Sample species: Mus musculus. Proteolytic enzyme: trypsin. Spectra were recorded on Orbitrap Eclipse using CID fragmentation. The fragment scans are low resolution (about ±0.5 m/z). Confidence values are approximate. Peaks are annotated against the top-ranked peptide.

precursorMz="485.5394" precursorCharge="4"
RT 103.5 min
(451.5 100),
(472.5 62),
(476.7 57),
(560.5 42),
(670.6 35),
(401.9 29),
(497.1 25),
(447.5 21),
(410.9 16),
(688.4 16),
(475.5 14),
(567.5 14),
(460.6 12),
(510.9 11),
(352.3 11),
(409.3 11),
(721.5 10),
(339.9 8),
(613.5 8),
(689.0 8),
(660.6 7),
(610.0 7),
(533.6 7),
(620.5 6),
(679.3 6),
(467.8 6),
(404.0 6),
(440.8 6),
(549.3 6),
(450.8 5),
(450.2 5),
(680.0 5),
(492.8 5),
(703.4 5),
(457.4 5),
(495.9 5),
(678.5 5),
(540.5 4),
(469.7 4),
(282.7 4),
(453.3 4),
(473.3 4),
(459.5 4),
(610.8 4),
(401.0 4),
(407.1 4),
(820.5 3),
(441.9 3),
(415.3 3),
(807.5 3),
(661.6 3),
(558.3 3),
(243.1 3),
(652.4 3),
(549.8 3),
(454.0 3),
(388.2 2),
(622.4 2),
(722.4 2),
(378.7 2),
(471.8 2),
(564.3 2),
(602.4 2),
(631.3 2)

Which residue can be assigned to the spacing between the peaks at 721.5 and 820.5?
Delta = 99.0; match: valine (V) (residue mass 99.1).

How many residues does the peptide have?
12 amino acid residues.

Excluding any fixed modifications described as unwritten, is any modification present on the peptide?
Yes. Modification list: a TMTpro tag on the N-terminus and a TMTpro tag on K12.

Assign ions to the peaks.
339.9 -> y3^2, 410.9 -> b5^2, 451.5 -> y1, 460.6 -> y5^2, 475.5 -> b6^2, 510.9 -> b7^2, 533.6 -> b2, 560.5 -> y7^2, 567.5 -> b8^2, 620.5 -> b3, 678.5 -> y3, 688.4 -> b10^2, 721.5 -> b4, 722.4 -> b4 M+1, 820.5 -> b5

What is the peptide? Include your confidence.
[TMTpro]-DLSTVEALQNLK[TMTpro]
Match confidence: 99%

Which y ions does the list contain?
y1, y3, y5 and y7.

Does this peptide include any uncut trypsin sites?
No missed cleavages.

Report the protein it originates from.
Acidic leucine-rich nuclear phosphoprotein 32 family member E (Anp32e, P97822), residues 102 to 113.

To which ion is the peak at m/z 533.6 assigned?
The annotation at m/z 533.6 is b2, which stands for the first 2 residues (DL), charge 1+.